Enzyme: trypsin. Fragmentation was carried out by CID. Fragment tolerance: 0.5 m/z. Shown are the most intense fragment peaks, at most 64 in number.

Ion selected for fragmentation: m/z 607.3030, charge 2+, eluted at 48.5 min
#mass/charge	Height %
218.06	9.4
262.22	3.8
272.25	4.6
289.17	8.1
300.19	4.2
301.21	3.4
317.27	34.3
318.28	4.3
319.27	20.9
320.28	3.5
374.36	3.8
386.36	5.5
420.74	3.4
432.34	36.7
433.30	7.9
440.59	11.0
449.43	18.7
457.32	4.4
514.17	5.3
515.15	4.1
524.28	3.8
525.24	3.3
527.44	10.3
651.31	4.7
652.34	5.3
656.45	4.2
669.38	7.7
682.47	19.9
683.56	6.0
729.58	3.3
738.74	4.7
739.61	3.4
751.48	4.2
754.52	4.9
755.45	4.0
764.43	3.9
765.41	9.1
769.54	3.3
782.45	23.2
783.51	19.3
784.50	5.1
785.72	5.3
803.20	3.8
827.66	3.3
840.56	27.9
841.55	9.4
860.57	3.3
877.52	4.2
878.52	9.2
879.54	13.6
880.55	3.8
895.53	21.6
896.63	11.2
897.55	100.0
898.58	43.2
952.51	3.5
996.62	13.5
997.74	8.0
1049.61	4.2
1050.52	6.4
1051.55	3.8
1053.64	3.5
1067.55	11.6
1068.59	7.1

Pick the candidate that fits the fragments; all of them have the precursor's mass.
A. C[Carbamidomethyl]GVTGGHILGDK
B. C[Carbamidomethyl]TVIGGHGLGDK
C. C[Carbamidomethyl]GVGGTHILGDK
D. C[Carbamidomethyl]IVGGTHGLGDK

C: C[Carbamidomethyl]GVGGTHILGDK. Match counts for b and y ions: 17 for A, 10 for B, 20 for C and 12 for D.

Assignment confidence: 0.99
Fragment assignments:
218.06 → b2
262.22 → y2
289.17 → a3
317.27 → b3
319.27 → y3
374.36 → b4
432.34 → y4
433.30 → y4 M+1
449.43 → y9++
527.44 → y5-H2O or y11++
651.31 → b7-H2O
669.38 → b7
682.47 → y6
683.56 → y6 M+1
764.43 → b8-H2O
765.41 → y7-H2O or b8-NH3
782.45 → b8
783.51 → y7
784.50 → y7 M+1
840.56 → y8
841.55 → y8 M+1
877.52 → b9-H2O
879.54 → y9-H2O
895.53 → b9
896.63 → b9 M+1
897.55 → y9
898.58 → y9 M+1
952.51 → b10
996.62 → y10
997.74 → y10 M+1
1049.61 → b11-H2O
1053.64 → y11
1067.55 → b11
1068.59 → b11 M+1